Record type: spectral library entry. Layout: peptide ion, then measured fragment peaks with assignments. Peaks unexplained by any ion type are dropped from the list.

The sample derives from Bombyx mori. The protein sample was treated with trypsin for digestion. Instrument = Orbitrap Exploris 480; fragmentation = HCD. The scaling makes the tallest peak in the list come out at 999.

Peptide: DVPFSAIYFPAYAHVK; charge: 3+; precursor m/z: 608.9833
187.108/999 "a(2)", 215.103/172 "b(2)", 314.148/83 "int PFS-H2O", 332.162/179 "int PFS", 383.241/120 "y(3)"
393.220/280 "y(7)^2", 403.198/320 "int PFSA", 454.279/84 "y(4)", 516.283/232 "int PFSAI", 540.256/168 "int PAYAH"
617.342/161 "y(5)", 639.325/166 "int PAYAHV", 679.346/164 "int PFSAIY", 688.381/179 "y(6)", 785.432/623 "y(7)"
1095.566/119 "y(9)"
Certainty: high, 99%

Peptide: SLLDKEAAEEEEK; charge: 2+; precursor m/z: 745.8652
173.129/999 "a(2)", 201.124/894 "b(2)", 276.155/143 "y(2)", 370.209/222 "b(7)-H2O^2", 387.187/122 "y(3)-H2O"
531.750/137 "y(9)^2", 599.276/553 "b(11)-H2O^2", 645.804/151 "y(11)^2", 686.363/143 "b(6)", 734.326/183 "y(6)"
805.367/316 "y(7)", 916.391/124 "y(8)-H2O", 934.404/428 "y(8)", 1062.503/265 "y(9)", 1177.528/296 "y(10)"
1290.592/208 "y(11)"
Certainty: high, 99%

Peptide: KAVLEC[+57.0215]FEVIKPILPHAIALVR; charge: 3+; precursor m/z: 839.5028
175.119/198 "y(1)", 183.150/252 "int PI-CO", 200.140/66 "b(2)", 211.145/236 "int PI", 235.120/91 "int PH"
242.187/71 "int IK", 277.118/57 "int FE", 281.197/63 "b(3)-H2O", 299.208/108 "b(3)", 324.229/132 "int PIL"
339.240/47 "int IKP", 376.190/65 "int FEV", 390.250/137 "y(7)^2", 412.292/102 "b(4)", 437.151/84 "int EC[+57.0215]F"
438.775/213 "y(8)^2", 452.323/110 "int IKPI", 495.319/45 "y(9)^2", 536.217/76 "int C[+57.0215]FEV", 541.338/77 "b(5)"
571.396/65 "y(5)", 600.388/191 "y(11)^2", 642.433/165 "y(6)", 664.436/95 "y(12)^2", 701.376/56 "b(6)"
707.900/51 "b(12)^2", 779.491/95 "y(7)", 848.439/55 "b(7)", 876.545/999 "y(8)", 977.477/189 "b(8)"
988.577/60 "y(17)^2", 989.630/209 "y(9)", 1053.107/60 "y(18)^2", 1076.547/349 "b(9)", 1102.718/82 "y(10)"
1189.632/315 "b(10)", 1194.711/49 "y(21)^2", 1199.768/971 "y(11)", 1317.730/48 "b(11)", 1327.863/150 "y(12)"
Certainty: fairly high, 90%